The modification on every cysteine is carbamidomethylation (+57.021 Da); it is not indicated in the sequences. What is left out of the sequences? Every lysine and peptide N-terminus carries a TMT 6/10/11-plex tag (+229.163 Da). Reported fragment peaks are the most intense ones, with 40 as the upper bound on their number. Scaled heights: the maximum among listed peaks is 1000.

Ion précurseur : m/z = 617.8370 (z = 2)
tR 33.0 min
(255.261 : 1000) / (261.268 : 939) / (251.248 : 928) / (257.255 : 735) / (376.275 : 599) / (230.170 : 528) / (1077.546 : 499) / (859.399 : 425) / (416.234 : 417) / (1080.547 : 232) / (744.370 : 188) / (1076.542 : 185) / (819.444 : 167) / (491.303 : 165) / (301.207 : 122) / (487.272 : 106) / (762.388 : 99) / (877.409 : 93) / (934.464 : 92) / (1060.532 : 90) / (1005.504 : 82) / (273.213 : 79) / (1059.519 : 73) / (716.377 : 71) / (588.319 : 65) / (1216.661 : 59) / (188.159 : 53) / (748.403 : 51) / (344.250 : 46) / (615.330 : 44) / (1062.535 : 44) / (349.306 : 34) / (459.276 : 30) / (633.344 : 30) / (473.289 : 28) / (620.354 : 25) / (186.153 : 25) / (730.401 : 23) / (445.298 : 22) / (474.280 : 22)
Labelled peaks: 230.170 -> intact tag | 273.213 -> a1 | 301.207 -> b1 | 376.275 -> y1 | 416.234 -> b2 | 459.276 -> a3 | 473.289 -> y2-H2O | 474.280 -> y2-NH3 | 487.272 -> b3 | 491.303 -> y2 | 615.330 -> b4 | 716.377 -> a5 | 744.370 -> b5 | 748.403 -> y4 | 819.444 -> y5 | 859.399 -> b6 | 934.464 -> y6
Putative peptide: ADAQQ(deam)N(deam)K - 0.99
Mods: deamidation on Q5 and deamidation on N6; Elemental formula: C46[13C]8H89N11[15N]2O19; Monoisotopic mass: 1233.6607 Da; Error: -1.0 ppm; Explained intensity: 37%; Backbone bonds with an ion: 6 of 6; Protein match: Immunoglobulin G-binding protein A (spa, P38507); Taxon: Staphylococcus aureus

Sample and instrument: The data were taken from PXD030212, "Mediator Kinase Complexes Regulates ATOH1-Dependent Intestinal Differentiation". Species sampled: Mus musculus. Sample details: material: small intestinal organoids. Digested with trypsin. Measured on Orbitrap Exploris 480.